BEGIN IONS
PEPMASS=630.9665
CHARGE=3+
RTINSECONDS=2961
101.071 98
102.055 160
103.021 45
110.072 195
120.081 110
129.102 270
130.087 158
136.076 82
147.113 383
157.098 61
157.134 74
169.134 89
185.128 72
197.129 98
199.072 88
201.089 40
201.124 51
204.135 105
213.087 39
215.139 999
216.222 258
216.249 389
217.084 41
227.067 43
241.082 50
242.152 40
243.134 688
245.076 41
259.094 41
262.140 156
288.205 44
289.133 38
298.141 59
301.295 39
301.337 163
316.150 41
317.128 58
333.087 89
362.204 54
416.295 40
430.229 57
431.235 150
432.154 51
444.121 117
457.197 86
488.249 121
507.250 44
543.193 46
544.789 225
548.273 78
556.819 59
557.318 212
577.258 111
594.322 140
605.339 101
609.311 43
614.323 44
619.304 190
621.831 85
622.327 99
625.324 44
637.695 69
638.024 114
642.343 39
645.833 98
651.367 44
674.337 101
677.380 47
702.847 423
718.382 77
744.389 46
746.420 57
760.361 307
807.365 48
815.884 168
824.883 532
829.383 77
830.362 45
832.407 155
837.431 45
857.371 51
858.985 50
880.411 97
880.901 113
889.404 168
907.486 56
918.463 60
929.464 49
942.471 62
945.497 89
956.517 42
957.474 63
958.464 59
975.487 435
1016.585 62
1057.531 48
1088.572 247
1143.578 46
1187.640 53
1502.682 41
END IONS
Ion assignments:
mz,ion
147.113,y1 +K
262.140,y2 +D
746.420,y6
918.463,y8 +GD
975.487,y9 +G
488.249,y9²⁺
1088.572,y10 +I
544.789,y10²⁺
1187.640,y11 +V
594.322,y11²⁺
645.833,y12²⁺ +C
674.337,y13²⁺ +G
702.847,y14²⁺ +G
760.361,y15²⁺ +D
824.883,y16²⁺ +E
889.404,y17²⁺ +E
243.134,b2 +LE
129.102,y1-H2O
130.087,y1-NH3
957.474,y9-H2O
958.464,y9-NH3
1502.682,y15-NH3
815.884,y16-H2O²⁺
880.901,y17-NH3²⁺
215.139,a2
201.124,int. SL
217.084,int. ED-CO
227.067,int. ED-H2O
241.082,int. EE-H2O
242.152,int. LQ
245.076,int. ED
259.094,int. EE
317.128,int. GGCV
333.087,int. DGGC
101.071,Q immonium
102.055,E immonium
Call: LEEDGGCVIGGDRSLQDK - 99%
Mods: none; Molecular formula: C76H127N23O31S; Precursor error: -0.7 ppm; Bonds covered: 13 of 17; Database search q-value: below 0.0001; From protein: Deubiquitinating protein VCPIP1 (Vcpip1, Q8CDG3); Protein's organism: Mus musculus

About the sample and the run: Source species: Mus musculus. Experimental condition: strain: C57BL/10J; extract: SDS lysate, MED FASP LysC and trypsin digest. Digestion was done with trypsin. Precursors were fragmented using HCD; instrument: Q Exactive HF.